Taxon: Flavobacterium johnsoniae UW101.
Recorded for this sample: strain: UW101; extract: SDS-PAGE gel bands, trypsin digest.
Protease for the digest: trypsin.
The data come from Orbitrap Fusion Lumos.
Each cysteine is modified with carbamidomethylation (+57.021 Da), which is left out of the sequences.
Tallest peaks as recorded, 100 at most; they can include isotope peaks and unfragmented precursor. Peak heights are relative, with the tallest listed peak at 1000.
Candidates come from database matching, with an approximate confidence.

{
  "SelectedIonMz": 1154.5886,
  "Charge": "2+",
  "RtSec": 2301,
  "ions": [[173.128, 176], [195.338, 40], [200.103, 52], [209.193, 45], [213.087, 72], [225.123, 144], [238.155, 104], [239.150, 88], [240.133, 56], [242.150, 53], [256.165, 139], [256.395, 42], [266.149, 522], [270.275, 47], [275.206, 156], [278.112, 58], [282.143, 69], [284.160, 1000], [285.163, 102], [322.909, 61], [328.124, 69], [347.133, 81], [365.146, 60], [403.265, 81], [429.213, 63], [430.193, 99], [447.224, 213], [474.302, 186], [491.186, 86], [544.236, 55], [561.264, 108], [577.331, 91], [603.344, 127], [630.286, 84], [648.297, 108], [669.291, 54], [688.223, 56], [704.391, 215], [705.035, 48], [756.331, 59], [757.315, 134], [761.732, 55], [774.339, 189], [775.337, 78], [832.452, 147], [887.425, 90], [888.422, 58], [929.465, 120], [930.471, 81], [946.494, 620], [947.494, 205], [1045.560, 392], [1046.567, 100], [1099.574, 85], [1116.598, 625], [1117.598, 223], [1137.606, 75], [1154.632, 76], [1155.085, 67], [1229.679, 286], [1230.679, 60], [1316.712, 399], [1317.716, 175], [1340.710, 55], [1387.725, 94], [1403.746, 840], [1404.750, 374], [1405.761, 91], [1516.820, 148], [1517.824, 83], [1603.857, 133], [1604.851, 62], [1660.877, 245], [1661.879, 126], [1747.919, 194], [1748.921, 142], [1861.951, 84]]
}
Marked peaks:
y2 +KK	275.206
y3 +Q	403.265
y4 +A	474.302
y5 +E	603.344
y6 +T	704.391
y7 +Q	832.452
y8 +N	946.494
y9 +V	1045.560
y10 +A	1116.598
y11 +L	1229.679
y12 +S	1316.712
y13 +S	1403.746
y14 +I	1516.820
y15 +S	1603.857
y16 +G	1660.877
y17 +S	1747.919
y18 +N	1861.951
b2 +[+42.0106]-LQ	284.160
b3 +Y	447.224
b4 +N	561.264
b5 +S	648.297
y8-17	929.465
y10-17	1099.574
b2-18	266.149
b3-18	429.213
b3-17	430.193
b4-17	544.236
b5-18	630.286
b7-18	774.339
b8-18	887.425
a2	256.165
internal AQ	200.103
internal YN	278.112
internal YNS-18	347.133
internal YNS	365.146
b2 isotope	285.163
b7-18 isotope	775.337
b8-18 isotope	888.422
y8-17 isotope	930.471
y8 isotope	947.494
y9 isotope	1046.567
y10 isotope	1117.598
y11 isotope	1230.679
y12 isotope	1317.716
y13 isotope	1404.750
y13 2nd isotope	1405.761
y14 isotope	1517.824
y15 isotope	1604.851
y16 isotope	1661.879
y17 isotope	1748.921
Interpretation: [+42.0106]-LQYNSGSISSLAVNQTEAQKK
Conf.: 75%